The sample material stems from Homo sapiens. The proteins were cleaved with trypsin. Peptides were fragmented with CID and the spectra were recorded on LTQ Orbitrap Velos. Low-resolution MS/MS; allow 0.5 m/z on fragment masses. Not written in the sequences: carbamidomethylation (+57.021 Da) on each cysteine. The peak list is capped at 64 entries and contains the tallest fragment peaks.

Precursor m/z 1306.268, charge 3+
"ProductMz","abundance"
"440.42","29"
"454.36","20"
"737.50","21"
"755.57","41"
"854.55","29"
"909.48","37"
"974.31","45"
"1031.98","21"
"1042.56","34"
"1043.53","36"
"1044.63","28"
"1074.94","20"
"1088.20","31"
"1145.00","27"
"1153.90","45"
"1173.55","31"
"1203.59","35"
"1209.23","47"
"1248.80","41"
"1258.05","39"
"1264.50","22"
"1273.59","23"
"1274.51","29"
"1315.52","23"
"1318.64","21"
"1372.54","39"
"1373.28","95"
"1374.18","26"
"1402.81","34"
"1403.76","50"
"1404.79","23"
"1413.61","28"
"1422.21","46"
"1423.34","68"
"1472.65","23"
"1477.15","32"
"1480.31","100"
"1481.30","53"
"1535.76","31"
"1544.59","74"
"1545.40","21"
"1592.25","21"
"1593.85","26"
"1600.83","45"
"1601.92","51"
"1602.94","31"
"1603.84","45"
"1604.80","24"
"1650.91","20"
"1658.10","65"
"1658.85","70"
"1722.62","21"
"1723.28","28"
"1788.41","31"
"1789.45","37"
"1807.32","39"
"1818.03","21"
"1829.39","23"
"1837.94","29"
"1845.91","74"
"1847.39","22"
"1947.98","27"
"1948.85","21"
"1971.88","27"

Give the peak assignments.
440.42 [y3 +HRK], 755.57 [y5 +WE], 854.55 [y6 +V], 1042.56 [y8 +GM], 1315.52 [y10 +LC], 1402.81 [y11 +S], 1818.03 [y15], 974.31 [y16++ +E], 1088.20 [y18++ +ID], 1153.90 [y19++ +M], 1372.54 [y22++ +FYQ], 1422.21 [y23++ +V], 1544.59 [y25++ +ED], 1600.83 [y26++ +L], 1658.10 [y27++ +N], 1722.62 [y28++ +E], 1273.59 [y31+++ +KDM], 1173.55 [b10], 1258.05 [b21++], 737.50 [y5-H2O], 1593.85 [b13-H2O], 1837.94 [b15-H2O], 1145.00 [y19-NH3++ or y19-H2O++], 1413.61 [y23-H2O++ or y23-NH3++]

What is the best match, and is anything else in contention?
VKDMENLEDVFYQMIDESQSLSLCGMVWEHRK (confidence 99%)

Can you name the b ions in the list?
b10 and b21.